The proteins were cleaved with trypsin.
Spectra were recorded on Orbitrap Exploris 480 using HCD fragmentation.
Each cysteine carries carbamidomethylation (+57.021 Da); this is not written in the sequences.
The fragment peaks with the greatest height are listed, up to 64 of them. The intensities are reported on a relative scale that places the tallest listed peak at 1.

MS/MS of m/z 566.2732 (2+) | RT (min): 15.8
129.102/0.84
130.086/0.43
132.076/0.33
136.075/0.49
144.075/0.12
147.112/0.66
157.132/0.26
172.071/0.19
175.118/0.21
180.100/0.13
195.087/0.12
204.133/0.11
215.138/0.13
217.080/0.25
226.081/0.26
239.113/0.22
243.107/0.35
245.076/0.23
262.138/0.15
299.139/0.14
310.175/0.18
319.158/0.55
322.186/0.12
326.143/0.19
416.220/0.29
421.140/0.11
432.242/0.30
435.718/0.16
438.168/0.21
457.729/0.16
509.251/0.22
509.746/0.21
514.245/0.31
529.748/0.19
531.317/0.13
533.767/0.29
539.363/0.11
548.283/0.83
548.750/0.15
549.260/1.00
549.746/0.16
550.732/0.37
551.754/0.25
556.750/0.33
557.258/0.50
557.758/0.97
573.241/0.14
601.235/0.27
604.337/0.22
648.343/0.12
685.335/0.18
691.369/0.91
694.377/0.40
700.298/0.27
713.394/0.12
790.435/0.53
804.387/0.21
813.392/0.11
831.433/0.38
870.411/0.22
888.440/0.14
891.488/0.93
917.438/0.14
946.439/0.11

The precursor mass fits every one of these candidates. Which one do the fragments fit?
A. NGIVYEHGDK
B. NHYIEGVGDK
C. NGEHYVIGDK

Candidate C.

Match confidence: 99%
Fragment ions: y1-H2O at 129.102, y1-NH3 at 130.086, immonium Y at 136.075, a2 at 144.075, y1 at 147.112, b2 at 172.071, y2 at 262.138, y3 at 319.158, y7^2+ at 416.220, b4-NH3 at 421.140, y4 at 432.242, b4 at 438.168, y9^2+ at 509.251, y5 at 531.317, precursor-NH3^2+ at 557.758, a5 at 573.241, b5 at 601.235, y6 at 694.377, b6 at 700.298, b7 at 813.392, y7 at 831.433, b8 at 870.411